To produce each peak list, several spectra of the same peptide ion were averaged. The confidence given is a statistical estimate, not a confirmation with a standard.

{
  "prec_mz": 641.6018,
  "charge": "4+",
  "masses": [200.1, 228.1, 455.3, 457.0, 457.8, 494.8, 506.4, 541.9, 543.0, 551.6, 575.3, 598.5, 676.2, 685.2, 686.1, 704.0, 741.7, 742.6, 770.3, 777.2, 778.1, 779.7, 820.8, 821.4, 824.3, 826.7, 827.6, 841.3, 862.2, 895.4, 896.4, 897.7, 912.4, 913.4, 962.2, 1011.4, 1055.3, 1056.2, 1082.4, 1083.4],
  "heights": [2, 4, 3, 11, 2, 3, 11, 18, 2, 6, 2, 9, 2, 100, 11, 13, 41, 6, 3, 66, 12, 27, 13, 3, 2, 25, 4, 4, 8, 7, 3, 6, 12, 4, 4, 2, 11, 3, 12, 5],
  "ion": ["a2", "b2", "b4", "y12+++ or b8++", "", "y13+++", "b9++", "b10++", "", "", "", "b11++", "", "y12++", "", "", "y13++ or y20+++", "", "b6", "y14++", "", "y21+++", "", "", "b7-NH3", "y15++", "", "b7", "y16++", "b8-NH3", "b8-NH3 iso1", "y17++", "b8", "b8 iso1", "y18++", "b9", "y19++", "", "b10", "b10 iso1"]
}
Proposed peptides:
- NLNIWEAAVALPLAFHSVMPNKK: 0.90
Modified residues: none | Chemical formula: C119H187N31O30S | Calculated mass: 2562.3781 Da | Share of listed intensity explained: 83% | Bonds covered: 9 of 22

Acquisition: Biological source: Gallus gallus. Peptides were fragmented with CID. The fragment scans are low resolution (about ±0.5 m/z).